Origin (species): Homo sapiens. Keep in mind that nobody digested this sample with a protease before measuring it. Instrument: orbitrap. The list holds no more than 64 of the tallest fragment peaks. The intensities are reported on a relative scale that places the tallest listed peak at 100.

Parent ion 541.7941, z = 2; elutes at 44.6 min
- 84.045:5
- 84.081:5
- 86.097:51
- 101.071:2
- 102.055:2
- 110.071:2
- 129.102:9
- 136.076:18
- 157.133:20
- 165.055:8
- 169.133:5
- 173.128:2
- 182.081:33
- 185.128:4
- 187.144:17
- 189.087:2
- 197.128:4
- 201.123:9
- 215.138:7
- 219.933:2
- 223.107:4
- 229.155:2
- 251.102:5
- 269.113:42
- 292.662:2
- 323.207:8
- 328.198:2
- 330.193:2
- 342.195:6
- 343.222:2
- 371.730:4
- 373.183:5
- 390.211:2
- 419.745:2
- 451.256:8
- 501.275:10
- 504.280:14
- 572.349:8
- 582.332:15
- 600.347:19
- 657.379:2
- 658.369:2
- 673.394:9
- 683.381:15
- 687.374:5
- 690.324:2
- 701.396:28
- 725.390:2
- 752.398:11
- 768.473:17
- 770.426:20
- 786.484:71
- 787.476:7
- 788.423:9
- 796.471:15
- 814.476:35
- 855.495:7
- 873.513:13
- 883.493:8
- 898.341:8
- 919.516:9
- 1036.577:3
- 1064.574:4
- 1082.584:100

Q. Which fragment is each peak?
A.
* 182.081 = y1
* 269.113 = y2
* 373.183 = b3
* 501.275 = b4
* 600.347 = b5
* 701.396 = b6
* 814.476 = b7
* 451.256 = b8^2
* 251.102 = y2-H2O
* 582.332 = b5-H2O
* 683.381 = b6-H2O
* 342.195 = b6-H2O^2
* 796.471 = b7-H2O
* 883.493 = b8-H2O
* 572.349 = a5
* 673.394 = a6
* 786.484 = a7
* 1082.584 = precursor
* 173.128 = internal VT-CO
* 187.144 = internal TI-CO
* 197.128 = internal TI-H2O
* 201.123 = internal VT
* 215.138 = internal TI
* 84.045 = immonium E-H2O
* 84.081 = immonium K-NH3
* 86.097 = immonium L/I
* 102.055 = immonium E
* 136.076 = immonium Y

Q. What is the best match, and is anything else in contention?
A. RSEKVTISY (prob. 0.98)